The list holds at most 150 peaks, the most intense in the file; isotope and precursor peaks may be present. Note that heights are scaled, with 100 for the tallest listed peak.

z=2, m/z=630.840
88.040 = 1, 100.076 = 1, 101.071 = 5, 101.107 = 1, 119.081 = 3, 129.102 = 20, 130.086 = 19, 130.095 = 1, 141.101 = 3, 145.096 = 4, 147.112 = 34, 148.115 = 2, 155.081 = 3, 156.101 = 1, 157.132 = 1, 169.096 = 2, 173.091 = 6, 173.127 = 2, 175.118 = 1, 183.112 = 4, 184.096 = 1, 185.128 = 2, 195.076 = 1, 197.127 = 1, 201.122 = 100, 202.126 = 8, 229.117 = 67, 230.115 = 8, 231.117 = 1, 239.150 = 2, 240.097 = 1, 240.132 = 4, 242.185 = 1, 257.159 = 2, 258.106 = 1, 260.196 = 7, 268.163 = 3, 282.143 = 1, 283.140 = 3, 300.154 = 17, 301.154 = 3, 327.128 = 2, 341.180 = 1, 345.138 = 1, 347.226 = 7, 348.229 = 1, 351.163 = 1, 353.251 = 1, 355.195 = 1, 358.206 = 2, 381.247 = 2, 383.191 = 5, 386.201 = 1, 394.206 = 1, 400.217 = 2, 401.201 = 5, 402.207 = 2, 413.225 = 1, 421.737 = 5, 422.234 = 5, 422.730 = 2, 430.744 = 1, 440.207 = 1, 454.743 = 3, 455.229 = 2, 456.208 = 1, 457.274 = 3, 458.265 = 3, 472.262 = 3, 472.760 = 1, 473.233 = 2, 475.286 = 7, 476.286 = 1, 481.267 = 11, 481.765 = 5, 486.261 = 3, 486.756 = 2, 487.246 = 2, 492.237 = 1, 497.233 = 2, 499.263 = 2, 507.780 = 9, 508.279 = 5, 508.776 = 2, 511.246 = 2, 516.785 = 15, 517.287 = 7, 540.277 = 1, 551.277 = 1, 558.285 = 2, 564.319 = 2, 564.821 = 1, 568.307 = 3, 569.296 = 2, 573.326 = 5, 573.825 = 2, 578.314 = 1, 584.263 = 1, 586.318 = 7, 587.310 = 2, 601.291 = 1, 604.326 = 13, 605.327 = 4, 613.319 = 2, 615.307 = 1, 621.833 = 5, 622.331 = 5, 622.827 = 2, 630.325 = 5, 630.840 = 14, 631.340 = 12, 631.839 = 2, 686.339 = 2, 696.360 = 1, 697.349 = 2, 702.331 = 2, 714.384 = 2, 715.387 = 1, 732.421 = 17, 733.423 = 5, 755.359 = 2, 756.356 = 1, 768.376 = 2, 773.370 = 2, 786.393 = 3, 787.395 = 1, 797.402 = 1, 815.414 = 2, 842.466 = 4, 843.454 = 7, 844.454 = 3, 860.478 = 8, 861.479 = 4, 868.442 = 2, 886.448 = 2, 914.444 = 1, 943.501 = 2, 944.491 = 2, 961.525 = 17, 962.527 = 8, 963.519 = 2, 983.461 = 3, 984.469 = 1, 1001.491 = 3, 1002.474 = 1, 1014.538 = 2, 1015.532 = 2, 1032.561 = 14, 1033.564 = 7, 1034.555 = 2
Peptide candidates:
* DLATQKEQSIK (confidence 99%)
Elemental formula: C53H93N15O20; Monoisotopic mass: 1259.6721 Da; Matched intensity: 82%; Protein match: Chaperone protein DnaK (dnaK, A0A0K2GDF1); Species: Nitrospira moscoviensis; Order taken from the database: none
Peak identities: 88.040 (a1), 101.071 (immonium Q), 101.107 (immonium K), 129.102 (y1-H2O), 130.086 (y1-NH3), 145.096 (int(AT-CO)), 147.112 (y1), 148.115 (y1 M+1), 155.081 (int(AT-H2O)), 157.132 (int(LA-CO)), 173.091 (int(AT)), 185.128 (int(LA)), 201.122 (a2), 202.126 (a2 M+1), 229.117 (b2), 240.097 (int(EQ-H2O)), 242.185 (y2-H2O), 257.159 (int(QK)), 258.106 (int(EQ)), 260.196 (y2), 282.143 (b3-H2O), 300.154 (b3), 301.154 (b3 M+1), 327.128 (int(EQS-H2O)), 345.138 (int(EQS)), 347.226 (y3), 348.229 (y3 M+1), 358.206 (int(TQK)), 383.191 (b4-H2O), 386.201 (int(QKE)), 401.201 (b4), 402.207 (b4 M+1), 421.737 (y7-H2O++), 422.234 (y7-NH3++), 430.744 (y7++), 457.274 (y4-H2O), 472.262 (y8-H2O++), 472.760 (y8-H2O++ M+1), 473.233 (int(KEQS)), 475.286 (y4), 476.286 (y4 M+1), 481.267 (y8++), 481.765 (y8++ M+1), 487.246 (int(TQKE)), 492.237 (b9-H2O++), 507.780 (y9-H2O++), 508.279 (y9-H2O++ M+1), 508.776 (y9-H2O++ M+2), 511.246 (b5-H2O), 516.785 (y9++), 517.287 (y9++ M+1), 564.319 (y10-H2O++), 564.821 (y10-H2O++ M+1), 573.326 (y10++), 573.825 (y10++ M+1), 586.318 (y5-H2O), 604.326 (y5), 605.327 (y5 M+1), 621.833 (precursor-H2O++), 622.331 (precursor-NH3++), 622.827 (precursor-NH3++ M+1), 630.840 (precursor++), 631.340 (precursor++ M+1), 631.839 (precursor++ M+2), 732.421 (y6), 733.423 (y6 M+1), 786.393 (b7), 787.395 (b7 M+1), 842.466 (y7-H2O), 843.454 (y7-NH3), 844.454 (y7-NH3 M+1), 860.478 (y7), 861.479 (y7 M+1), 914.444 (b8), 944.491 (y8-NH3), 961.525 (y8), 962.527 (y8 M+1), 1001.491 (b9), 1032.561 (y9), 1033.564 (y9 M+1)

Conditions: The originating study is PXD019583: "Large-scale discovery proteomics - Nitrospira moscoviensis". Taxonomy: Nitrospira moscoviensis. Experimental condition: run type: fraction series; strain: M-1; genome: NZ_CP011801.1; material: cells; medium: NOB mineral salts medium with nitrite; setting: membrane bioreactor, steady state; extract: soluble protein fraction, high pH reversed-phase fractionated; fraction: high pH fraction 1. For digestion, trypsin was used. Instrument: Q Exactive.